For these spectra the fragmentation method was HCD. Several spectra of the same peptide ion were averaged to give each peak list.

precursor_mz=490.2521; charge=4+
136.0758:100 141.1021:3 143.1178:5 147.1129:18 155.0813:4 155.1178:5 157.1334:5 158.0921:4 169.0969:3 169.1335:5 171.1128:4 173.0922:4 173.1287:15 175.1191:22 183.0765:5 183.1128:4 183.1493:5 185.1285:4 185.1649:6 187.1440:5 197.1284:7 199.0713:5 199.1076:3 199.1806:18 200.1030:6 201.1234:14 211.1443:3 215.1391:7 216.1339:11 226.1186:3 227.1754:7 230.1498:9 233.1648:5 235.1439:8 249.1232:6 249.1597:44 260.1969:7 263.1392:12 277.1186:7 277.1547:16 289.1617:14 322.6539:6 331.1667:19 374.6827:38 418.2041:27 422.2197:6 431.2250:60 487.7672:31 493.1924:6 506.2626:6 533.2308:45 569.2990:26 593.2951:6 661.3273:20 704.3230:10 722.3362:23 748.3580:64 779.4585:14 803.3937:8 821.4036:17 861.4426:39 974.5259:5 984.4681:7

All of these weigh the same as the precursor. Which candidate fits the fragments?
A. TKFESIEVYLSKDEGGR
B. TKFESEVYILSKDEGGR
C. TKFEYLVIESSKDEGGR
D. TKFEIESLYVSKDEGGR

Choose B, TKFESEVYILSKDEGGR. How many b and y ions does each candidate match? 13 for A, 19 for B, 10 for C and 10 for D.

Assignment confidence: 99%
Fragment ions: immonium Y at 136.0758 | y7 at 748.3580 | y8++ at 431.2250 | y5 at 533.2308 | YI-CO internal at 249.1597 | y8 at 861.4426 | y7++ at 374.6827 | y9++ at 487.7672 | y4 at 418.2041 | y10++ at 569.2990 | b6 at 722.3362 | y1 at 175.1191 | y6 at 661.3273 | y6++ at 331.1667 | IL-CO internal at 199.1806 | b7 at 821.4036 | YI internal at 277.1547 | LS-CO internal at 173.1287 | LS internal at 201.1234 | y3 at 289.1617 | VY internal at 263.1392 | SK internal at 216.1339 | b6-H2O at 704.3230 | b2 at 230.1498 | VY-CO internal at 235.1439 | b7-H2O at 803.3937 | FE internal at 277.1186 | IL internal at 227.1754 | b8 at 984.4681 | b4 at 506.2626 | b5 at 593.2951 | y8-H2O++ at 422.2197 | FE-CO internal at 249.1232 | y6-NH3++ at 322.6539 | FESE internal at 493.1924 | y9 at 974.5259 | LS-H2O internal at 183.1128 | y1-NH3 at 158.0921